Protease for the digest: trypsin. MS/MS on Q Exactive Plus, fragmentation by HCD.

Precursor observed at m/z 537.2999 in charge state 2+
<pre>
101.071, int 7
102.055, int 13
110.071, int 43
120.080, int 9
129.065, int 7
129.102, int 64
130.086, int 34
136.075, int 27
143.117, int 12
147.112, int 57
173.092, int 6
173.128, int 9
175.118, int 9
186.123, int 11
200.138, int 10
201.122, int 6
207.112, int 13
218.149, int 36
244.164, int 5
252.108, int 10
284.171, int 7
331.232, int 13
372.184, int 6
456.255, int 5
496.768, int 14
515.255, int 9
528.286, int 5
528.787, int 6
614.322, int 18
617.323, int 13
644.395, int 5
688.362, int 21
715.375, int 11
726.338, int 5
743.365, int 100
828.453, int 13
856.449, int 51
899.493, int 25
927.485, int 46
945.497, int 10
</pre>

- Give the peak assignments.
  immonium Q at 101.071; immonium E at 102.055; y1-H2O at 129.102; y1-NH3 at 130.086; y1 at 147.112; y2-H2O at 200.138; y2-NH3 at 201.122; y2 at 218.149; y3 at 331.232; b6++ at 372.184; b4 at 515.255; precursor-NH3++ at 528.787; b5 at 614.322; a6 at 715.375; b6-NH3 at 726.338; b6 at 743.365; a7 at 828.453; b7 at 856.449; a8 at 899.493; b8 at 927.485

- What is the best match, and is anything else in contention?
  REQTVELAK
ID confidence: 99%

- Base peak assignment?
  The ion b6 gives the peak at m/z 743.365; it corresponds to the first 6 residues (REQTVE), charge 1+.